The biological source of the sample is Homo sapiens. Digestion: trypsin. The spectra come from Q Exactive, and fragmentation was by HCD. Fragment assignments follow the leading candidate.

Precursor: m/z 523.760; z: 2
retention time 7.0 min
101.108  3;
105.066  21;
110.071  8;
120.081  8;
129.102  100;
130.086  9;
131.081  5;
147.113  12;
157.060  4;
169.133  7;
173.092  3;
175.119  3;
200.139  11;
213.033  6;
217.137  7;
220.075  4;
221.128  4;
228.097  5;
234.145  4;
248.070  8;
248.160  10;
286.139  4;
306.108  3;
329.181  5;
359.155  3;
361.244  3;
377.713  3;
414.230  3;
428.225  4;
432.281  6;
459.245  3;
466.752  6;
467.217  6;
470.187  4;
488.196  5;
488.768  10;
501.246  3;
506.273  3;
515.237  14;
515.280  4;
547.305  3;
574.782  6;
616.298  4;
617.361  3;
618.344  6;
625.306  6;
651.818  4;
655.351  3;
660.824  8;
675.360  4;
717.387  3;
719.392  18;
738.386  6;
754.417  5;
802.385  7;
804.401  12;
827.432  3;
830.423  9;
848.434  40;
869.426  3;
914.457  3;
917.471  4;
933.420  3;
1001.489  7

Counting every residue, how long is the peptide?
Peptide length = 9 residues.

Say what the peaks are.
y1 = 147.11, y2 = 234.15, y4 = 428.23, y6 = 655.35, y7 = 802.39, y8 = 933.42, y8(2+) = 467.22, y1-H2O = 129.10, y1-NH3 = 130.09, y7-CH4SO = 738.39, y8-CH4SO = 869.43, a2 = 217.14, imm K = 101.11, imm H = 110.07

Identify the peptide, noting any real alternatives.
IMM[Oxidation]QVHGSK (confidence 99%)

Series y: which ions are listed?
y1, y2, y4, y6, y7 and y8.

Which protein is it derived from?
Mitochondrial adenyl nucleotide antiporter SLC25A24 (SLC25A24, Q6NUK1), residues 220 to 228.